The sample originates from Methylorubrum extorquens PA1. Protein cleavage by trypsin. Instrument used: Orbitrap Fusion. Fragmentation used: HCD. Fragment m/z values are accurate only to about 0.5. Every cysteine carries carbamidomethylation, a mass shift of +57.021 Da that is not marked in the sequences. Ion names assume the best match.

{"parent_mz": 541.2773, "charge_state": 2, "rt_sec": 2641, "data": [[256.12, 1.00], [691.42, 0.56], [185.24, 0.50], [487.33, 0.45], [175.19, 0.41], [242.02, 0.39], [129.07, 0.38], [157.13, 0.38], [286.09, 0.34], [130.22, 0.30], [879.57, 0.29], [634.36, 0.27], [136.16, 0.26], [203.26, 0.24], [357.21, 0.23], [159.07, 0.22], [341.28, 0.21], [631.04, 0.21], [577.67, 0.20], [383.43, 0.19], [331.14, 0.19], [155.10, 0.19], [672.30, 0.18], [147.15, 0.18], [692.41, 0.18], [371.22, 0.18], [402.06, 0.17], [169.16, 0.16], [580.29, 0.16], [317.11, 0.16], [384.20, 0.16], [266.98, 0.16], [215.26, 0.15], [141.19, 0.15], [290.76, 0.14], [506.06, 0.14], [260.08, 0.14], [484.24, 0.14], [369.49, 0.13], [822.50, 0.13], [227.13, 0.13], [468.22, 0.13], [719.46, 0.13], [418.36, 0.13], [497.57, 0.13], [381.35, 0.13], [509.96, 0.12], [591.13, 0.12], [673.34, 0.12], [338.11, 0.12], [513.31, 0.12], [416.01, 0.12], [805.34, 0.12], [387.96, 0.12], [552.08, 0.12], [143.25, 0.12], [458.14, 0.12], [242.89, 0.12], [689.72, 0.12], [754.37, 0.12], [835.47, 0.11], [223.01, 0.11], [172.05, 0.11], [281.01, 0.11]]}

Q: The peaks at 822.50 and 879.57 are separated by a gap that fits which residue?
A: The separation is 57.07, consistent with glycine (G) at residue mass 57.02.

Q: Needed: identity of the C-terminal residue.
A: Arginine, i.e. R.

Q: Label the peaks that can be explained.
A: 487.33 (y5); 634.36 (y6); 691.42 (y7); 822.50 (y8); 879.57 (y9); 203.26 (b2); 260.08 (b3); 157.13 (y1-18); 719.46 (b8-18); 175.19 (y1 or a2); 692.41 (y7 13C)

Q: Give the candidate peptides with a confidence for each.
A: TTGMGFAAVAR 0.99